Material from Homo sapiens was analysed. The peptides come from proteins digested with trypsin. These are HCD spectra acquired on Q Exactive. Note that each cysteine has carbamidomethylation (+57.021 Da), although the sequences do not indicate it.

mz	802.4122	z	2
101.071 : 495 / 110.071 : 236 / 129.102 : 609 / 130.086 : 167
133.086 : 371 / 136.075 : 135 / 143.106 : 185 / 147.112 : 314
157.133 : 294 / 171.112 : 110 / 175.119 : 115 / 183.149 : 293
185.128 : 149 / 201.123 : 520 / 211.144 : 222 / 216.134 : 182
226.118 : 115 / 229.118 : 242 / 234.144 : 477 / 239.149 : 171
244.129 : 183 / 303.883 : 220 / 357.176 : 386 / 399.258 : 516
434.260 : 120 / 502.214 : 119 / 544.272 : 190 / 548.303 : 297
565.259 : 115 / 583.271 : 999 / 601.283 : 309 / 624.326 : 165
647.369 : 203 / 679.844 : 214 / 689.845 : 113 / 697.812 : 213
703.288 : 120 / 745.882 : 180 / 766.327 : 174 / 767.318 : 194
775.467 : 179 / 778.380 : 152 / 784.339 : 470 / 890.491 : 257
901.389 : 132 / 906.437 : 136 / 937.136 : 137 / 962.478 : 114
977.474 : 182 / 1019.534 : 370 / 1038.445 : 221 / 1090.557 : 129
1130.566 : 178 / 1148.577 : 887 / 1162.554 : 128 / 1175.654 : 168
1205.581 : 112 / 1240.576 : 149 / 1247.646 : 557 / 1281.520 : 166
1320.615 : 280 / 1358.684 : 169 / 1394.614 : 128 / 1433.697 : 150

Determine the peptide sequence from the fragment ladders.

The precursor, m/z 802.4122 with charge state 2+, has neutral mass 1602.810 Da.

y ladder (C-terminus first), start = water + proton (19.018):
y1 147.112: +128.094 = K
y2 234.144: +87.032 = S
y4 434.260: +200.116 = a gap (could be L/I + S, or T + V, in either order)
y5 548.303: +114.043 = N
y6 647.369: +99.066 = V
y7 775.467: +128.098 = K
y8 890.491: +115.024 = D
y9 1019.534: +129.043 = E
y10 1148.577: +129.043 = E
y11 1247.646: +99.069 = V
Mass difference, last y ion to MH+: 356.17 = residues left unassigned

b-ion ladder, read starting at the N-terminus, from a single proton (1.007):
b2 229.118: +228.111 = a gap (could be D + L/I, or E + V, or M + P, in either order)
b3 357.176: +128.058 = Q

These singly charged ions give only part of the sequence: {228.111}QVEEDKVN{200.116}SK.

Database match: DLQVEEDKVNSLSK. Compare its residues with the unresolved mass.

DL accounts for the 228.111 gap (calc. 228.111).
SL accounts for the 200.116 gap (calc. 200.116).
The peptide's calculated mass is 1602.810 Da.

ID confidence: very strong, 99%
Explained peaks:
147.11	y1
234.14	y2
434.26	y4
548.30	y5
647.37	y6
775.47	y7
890.49	y8
1019.53	y9
1148.58	y10
1247.65	y11
624.33	y11²⁺
229.12	b2
357.18	b3
129.10	y1-H2O
130.09	y1-NH3
216.13	y2-H2O
1130.57	y10-H2O
1358.68	y12-NH3
679.84	y12-NH3²⁺
1240.58	b11-NH3
201.12	a2
502.21	EEDK internal
101.07	imm(Q)